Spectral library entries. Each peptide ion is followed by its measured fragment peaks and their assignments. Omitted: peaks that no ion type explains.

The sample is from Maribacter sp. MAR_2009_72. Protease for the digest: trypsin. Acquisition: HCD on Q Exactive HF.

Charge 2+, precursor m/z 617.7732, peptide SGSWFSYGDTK
117.0664 Th / 9.94 a2
120.0811 Th / 14.79 imm(F)
129.1025 Th / 21.72 y1-H2O
130.0861 Th / 5.18 y1-NH3
136.0758 Th / 9.99 imm(Y)
145.0609 Th / 26.78 b2
147.1127 Th / 12.85 y1
159.0918 Th / 96.73 imm(W)
204.0977 Th / 5.33 a3
214.0821 Th / 3.81 b3-H2O
230.1492 Th / 6.63 y2-H2O
232.0929 Th / 12.56 b3
235.1071 Th / 4.39 internal-FS
246.1241 Th / 25.34 internal-SW-CO
248.1607 Th / 48.46 y2
256.1092 Th / 9.34 internal-SW-H2O
274.1187 Th / 22.20 internal-SW
336.1178 Th / 5.56 internal-YGD
363.1852 Th / 6.29 y3
390.1772 Th / 13.92 a4
400.1620 Th / 17.93 b4-H2O
418.1711 Th / 4.59 b4
420.2095 Th / 19.76 y4
423.1528 Th / 3.52 internal-SYGD
547.2272 Th / 4.86 b5-H2O
583.2716 Th / 22.17 y5
652.2949 Th / 4.47 y6-H2O
670.3044 Th / 81.30 y6
799.3602 Th / 7.20 y7-H2O
817.3715 Th / 100.00 y7
1003.4514 Th / 15.76 y8
How sure: 99%

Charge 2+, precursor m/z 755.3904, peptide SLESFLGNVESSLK
120.0809 Th / 58.40 imm(F)
129.1026 Th / 33.33 y1-H2O
130.0866 Th / 16.77 y1-NH3
147.1129 Th / 24.72 y1
173.1286 Th / 100.00 a2
183.1125 Th / 6.84 b2-H2O
199.0713 Th / 10.21 internal-ES-H2O
201.1234 Th / 72.56 b2
207.1125 Th / 7.06 internal-SF-CO
215.1390 Th / 18.90 internal-LE-CO
217.0812 Th / 12.51 internal-ES
225.1226 Th / 6.53 internal-LE-H2O
229.1188 Th / 6.42 internal-VE
235.1070 Th / 8.10 internal-SF
243.1325 Th / 11.50 internal-LE
271.1397 Th / 6.75 internal-GNV
285.1549 Th / 5.02 internal-LGN
312.1555 Th / 6.46 b3-H2O
330.1669 Th / 15.77 b3
346.1402 Th / 11.64 internal-ESF-H2O
347.2298 Th / 5.89 y3
364.1511 Th / 8.11 internal-ESF
399.1875 Th / 17.49 b4-H2O
400.1849 Th / 5.08 internal-GNVE
434.2610 Th / 20.84 y4
546.2561 Th / 5.63 b5-H2O
563.3048 Th / 15.75 y5
662.3676 Th / 10.13 y6
776.4172 Th / 12.30 y7
833.4370 Th / 99.12 y8
946.5219 Th / 79.39 y9
1093.5890 Th / 37.26 y10
1180.6216 Th / 36.62 y11
1291.6555 Th / 6.38 y12-H2O
1309.6724 Th / 13.95 y12
How sure: 99%

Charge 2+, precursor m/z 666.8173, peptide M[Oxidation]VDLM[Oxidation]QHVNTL
101.0712 Th / 2.42 imm(Q)
110.0713 Th / 6.14 imm(H)
132.1022 Th / 4.09 y1
183.1130 Th / 5.20 b2-CH4SO
215.1391 Th / 3.61 y2-H2O
219.1159 Th / 100.00 a2
233.1492 Th / 13.91 y2
247.1108 Th / 29.05 b2
298.1391 Th / 7.61 b3-CH4SO
329.1828 Th / 6.40 y3-H2O
330.1667 Th / 2.15 y3-NH3
362.1370 Th / 18.69 b3
389.1841 Th / 3.29 internal-LM[Oxidation]Q
411.2241 Th / 2.24 b4-CH4SO
421.2037 Th / 2.22 y7-NH3++
444.1882 Th / 2.44 b7++
475.2174 Th / 4.22 b4
512.2281 Th / 3.03 internal-M[Oxidation]QHV
550.7491 Th / 3.03 b9++
566.2946 Th / 2.82 y5-NH3
583.3196 Th / 8.56 y5
634.8218 Th / 2.58 parent-CH4SO++
693.3766 Th / 3.55 y6-H2O
694.3592 Th / 3.13 y6-NH3
711.3807 Th / 3.18 y6
750.3207 Th / 3.01 b6
823.3715 Th / 4.17 b7-CH4SO
840.4044 Th / 2.64 y7-H2O
841.4030 Th / 3.37 y7-NH3
858.4018 Th / 6.34 y7
887.3868 Th / 2.59 b7
907.4965 Th / 2.60 y8-CH4SO
971.4967 Th / 7.30 y8
986.4536 Th / 2.80 b8
1022.5240 Th / 10.29 y9-CH4SO
1036.4833 Th / 2.59 b9-CH4SO
1068.5137 Th / 2.48 y9-H2O
1069.4969 Th / 6.31 y9-NH3
1086.5201 Th / 19.24 y9
How sure: 99%

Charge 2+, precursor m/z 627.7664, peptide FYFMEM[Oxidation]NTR
87.0559 Th / 8.08 imm(N)
102.0555 Th / 8.08 imm(E)
104.0532 Th / 31.57 imm(M)
120.0810 Th / 100.00 imm(F)
136.0757 Th / 71.48 imm(Y)
175.1191 Th / 19.13 y1
283.1443 Th / 72.56 a2
311.1386 Th / 28.22 b2
390.2097 Th / 4.34 y3
458.2046 Th / 4.32 b3
473.2457 Th / 5.55 y4-CH4SO
537.2493 Th / 7.52 y4
602.2900 Th / 11.19 y5-CH4SO
666.2894 Th / 17.94 y5
733.3280 Th / 16.65 y6-CH4SO
797.3267 Th / 23.88 y6
880.3970 Th / 39.67 y7-CH4SO
944.3951 Th / 26.73 y7
How sure: 99%